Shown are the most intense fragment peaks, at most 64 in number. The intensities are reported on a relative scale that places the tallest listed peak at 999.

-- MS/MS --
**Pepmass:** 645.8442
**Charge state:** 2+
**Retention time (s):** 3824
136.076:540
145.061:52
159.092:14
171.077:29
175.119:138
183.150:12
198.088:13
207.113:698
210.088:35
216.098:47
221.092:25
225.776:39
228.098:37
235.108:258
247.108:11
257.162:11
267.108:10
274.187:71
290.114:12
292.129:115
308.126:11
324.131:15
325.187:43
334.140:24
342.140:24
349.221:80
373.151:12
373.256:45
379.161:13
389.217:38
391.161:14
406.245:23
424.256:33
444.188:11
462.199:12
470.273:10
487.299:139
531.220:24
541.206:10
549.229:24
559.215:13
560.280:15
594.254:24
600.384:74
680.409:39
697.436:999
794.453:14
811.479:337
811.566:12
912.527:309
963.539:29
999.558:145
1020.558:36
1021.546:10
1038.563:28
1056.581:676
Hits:
1. AYGSTNPINVVR, probability 99%
Chemical formula: C56H91N17O18 | Calculated monoisotopic mass: 1289.6728 Da | Order not shown by the fragments: A1-Y2
Matched peaks: [(175.12, "y1"), (274.19, "y2"), (373.26, "y3"), (487.30, "y4"), (600.38, "y5"), (697.44, "y6"), (349.22, "y6^2+"), (811.48, "y7"), (406.25, "y7^2+"), (912.53, "y8"), (999.56, "y9"), (1056.58, "y10"), (235.11, "b2"), (292.13, "b3"), (379.16, "b4"), (594.25, "b6"), (257.16, "y2-17"), (470.27, "y4-17"), (680.41, "y6-17"), (794.45, "y7-17"), (1038.56, "y10-18"), (462.20, "b5-18"), (207.11, "a2"), (145.06, "GS internal"), (198.09, "TN-18 internal"), (216.10, "TN internal"), (221.09, "YG internal"), (290.11, "YGS-18 internal"), (308.13, "YGS internal"), (325.19, "NPI internal"), (424.26, "PINV internal"), (136.08, "Y immonium")]

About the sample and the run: Cleavage enzyme: trypsin. Precursors were fragmented using HCD; instrument: Q Exactive HF.